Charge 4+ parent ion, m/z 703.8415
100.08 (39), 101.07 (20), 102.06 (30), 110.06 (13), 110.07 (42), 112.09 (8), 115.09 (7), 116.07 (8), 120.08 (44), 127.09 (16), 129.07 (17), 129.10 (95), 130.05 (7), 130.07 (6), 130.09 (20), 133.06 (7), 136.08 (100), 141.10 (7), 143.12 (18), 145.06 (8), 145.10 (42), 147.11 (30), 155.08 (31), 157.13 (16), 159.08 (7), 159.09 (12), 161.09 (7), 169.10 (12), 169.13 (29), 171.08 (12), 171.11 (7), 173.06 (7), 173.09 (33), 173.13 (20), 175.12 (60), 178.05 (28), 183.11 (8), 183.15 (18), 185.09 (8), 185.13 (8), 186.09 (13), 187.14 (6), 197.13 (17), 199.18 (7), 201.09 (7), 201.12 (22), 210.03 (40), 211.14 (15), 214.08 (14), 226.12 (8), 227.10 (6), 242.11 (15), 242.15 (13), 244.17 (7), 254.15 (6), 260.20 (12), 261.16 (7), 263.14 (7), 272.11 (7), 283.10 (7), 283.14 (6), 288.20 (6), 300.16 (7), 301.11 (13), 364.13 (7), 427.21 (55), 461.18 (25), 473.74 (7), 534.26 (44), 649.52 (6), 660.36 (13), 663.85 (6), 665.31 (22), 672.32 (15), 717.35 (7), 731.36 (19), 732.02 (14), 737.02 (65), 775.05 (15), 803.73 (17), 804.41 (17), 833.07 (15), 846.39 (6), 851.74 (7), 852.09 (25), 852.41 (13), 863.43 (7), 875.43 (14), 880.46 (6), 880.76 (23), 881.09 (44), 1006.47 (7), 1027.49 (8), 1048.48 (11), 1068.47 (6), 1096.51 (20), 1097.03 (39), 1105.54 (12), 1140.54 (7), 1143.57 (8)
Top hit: ATSGSSLPVGINRQDFDVDC[Carbamidomethyl]YAQRR (90%)
Calculated monoisotopic mass: 2811.3358 Da
Mass error: +0.4 ppm
Species: Homo sapiens
Measured neutral mass: 2811.337 Da
Residues the ladder does not order: A1-T2, G4-S5, S6-L7, P8-D15, F16-D17, V18-D19, C20-R24
Fragment matches: 175.12 y1 +R, 427.21 y6²⁺, 534.26 y8²⁺ +VD, 665.31 y10²⁺ +FD, 737.02 y18³⁺, 803.73 y20³⁺ +SL, 851.74 y22³⁺ +GS, 880.76 y23³⁺ +S, 173.09 b2 +AT, 1096.51 y18-NH3²⁺, 155.08 b2-H2O, 242.11 b3-H2O, 145.10 a2, 254.15 int. PVG, 101.07 imm Q, 112.09 imm R-NH3, 120.08 imm F, 136.08 imm Y, 881.09 y23³⁺ isotope

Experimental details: In terms of species, the sample is from Homo sapiens. Sample details: material: peripheral blood mononuclear cells; treatment: inflammatory stimulation plus dexamethasone; extract: cytoplasmic proteins. Cleaved with trypsin. Peptide fragmentation: HCD.